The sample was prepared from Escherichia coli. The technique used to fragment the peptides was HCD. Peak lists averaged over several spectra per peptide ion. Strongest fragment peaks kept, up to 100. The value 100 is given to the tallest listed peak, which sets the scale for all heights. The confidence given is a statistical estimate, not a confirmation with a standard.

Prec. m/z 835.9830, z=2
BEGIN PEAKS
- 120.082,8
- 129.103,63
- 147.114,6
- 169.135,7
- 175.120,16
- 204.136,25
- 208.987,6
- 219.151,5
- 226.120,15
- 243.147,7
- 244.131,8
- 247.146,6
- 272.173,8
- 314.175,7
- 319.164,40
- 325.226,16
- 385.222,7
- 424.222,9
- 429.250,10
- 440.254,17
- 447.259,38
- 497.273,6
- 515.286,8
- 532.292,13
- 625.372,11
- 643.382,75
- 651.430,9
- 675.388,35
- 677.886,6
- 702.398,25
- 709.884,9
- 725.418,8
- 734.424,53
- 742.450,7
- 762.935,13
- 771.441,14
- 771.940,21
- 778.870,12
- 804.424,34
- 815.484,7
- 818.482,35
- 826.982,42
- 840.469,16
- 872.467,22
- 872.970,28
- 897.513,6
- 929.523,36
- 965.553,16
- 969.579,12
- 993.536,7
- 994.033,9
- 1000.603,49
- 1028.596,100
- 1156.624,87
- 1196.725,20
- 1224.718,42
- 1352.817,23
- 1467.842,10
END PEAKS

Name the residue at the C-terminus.
Lysine (K).

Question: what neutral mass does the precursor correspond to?
That works out to 1669.951 Da: (m/z − 1.00728) × 2.

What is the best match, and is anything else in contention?
VFIRADLNVPVKDGK
Match confidence: 0.99
Not ruled out: none

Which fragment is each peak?
120.082 imm. F | 129.103 y1-H2O | 147.114 y1 | 204.136 y2 | 219.151 a2 | 244.131 internal KD | 247.146 b2 | 319.164 y3 | 325.226 internal PVK | 429.250 y4-H2O | 440.254 internal PVKD | 447.259 y4 | 497.273 internal PVKDG | 625.372 y6-H2O | 643.382 y6 | 702.398 b6 | 725.418 y7-NH3 | 734.424 b13++ | 742.450 y7 | 762.935 b14++ | 815.484 b7 | 826.982 precursor-H2O++ | 929.523 b8 | 969.579 y9 | 1000.603 a9 | 1028.596 b9 | 1196.725 a11 | 1224.718 b11 | 1352.817 b12 | 1467.842 b13

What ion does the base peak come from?
The ion at m/z 1028.596 is b9, corresponding to the first 9 residues (VFIRADLNV), charge 1+.

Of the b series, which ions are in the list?
b2, b6, b7, b8, b9, b11, b12, b13 and b14.

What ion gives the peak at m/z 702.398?
m/z 702.398 is b6: the first 6 residues (VFIRAD), charge 1+.